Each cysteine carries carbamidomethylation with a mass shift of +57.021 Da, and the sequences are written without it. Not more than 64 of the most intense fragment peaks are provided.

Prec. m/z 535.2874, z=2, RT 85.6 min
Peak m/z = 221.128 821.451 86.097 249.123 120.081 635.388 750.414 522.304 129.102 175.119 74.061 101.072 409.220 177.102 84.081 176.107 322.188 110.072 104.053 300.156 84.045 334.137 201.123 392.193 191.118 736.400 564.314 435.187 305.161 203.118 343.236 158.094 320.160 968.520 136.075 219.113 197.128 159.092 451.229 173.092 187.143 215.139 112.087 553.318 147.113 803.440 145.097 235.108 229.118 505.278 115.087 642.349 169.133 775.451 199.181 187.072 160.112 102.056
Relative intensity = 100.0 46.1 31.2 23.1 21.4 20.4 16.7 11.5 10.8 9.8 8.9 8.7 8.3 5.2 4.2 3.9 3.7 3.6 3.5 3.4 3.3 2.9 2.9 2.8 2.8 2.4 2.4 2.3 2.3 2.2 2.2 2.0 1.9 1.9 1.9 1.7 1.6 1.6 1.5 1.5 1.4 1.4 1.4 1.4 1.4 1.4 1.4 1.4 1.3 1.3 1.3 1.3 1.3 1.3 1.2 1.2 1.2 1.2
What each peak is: 74.061 = a1, 86.097 = L/I immonium, 112.087 = R-NH3 immonium, 120.081 = F immonium, 158.094 = y1-NH3, 175.119 = y1, 187.072 = int. AD, 191.118 = int. FA-CO, 201.123 = int. LS, 219.113 = int. FA, 221.128 = a2, 229.118 = int. DL, 235.108 = int. SF, 249.123 = b2, 300.156 = int. ADL, 305.161 = y2-NH3, 320.160 = b3, 322.188 = y2, 334.137 = int. FAD, 392.193 = y3-NH3, 409.220 = y3, 435.187 = b4, 505.278 = y4-NH3, 522.304 = y4, 635.388 = y5, 750.414 = y6, 803.440 = y7-H2O, 821.451 = y7, 968.520 = y8
Peptide call: TFADLLSFR (almost certain, 99%)
Monoisotopic mass: 1068.5604 Da
Error: -0.1 ppm
Share of listed intensity explained: 81%
Backbone bonds with an ion: 8 of 8
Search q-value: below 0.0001
From protein: S-adenosyl-L-methionine: L-methionine S-methyltransferase (MXAN_1123, Q1DD90)
Position in protein: 595-603
Taxon: Myxococcus xanthus
Residues whose order the peaks leave open: none
Looks chimeric with: VKGEEVLLTALEFR [z=3] - 451.229 = y3, 564.314 = y4, 642.349 = b6, 736.400 = y6

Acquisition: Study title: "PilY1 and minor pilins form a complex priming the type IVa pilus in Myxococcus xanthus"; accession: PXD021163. The origin of the sample is Myxococcus xanthus DK 1622. Recorded for this sample: strain: DK1622 derivative. Protease used: trypsin. The mass spectrometer was Q Exactive.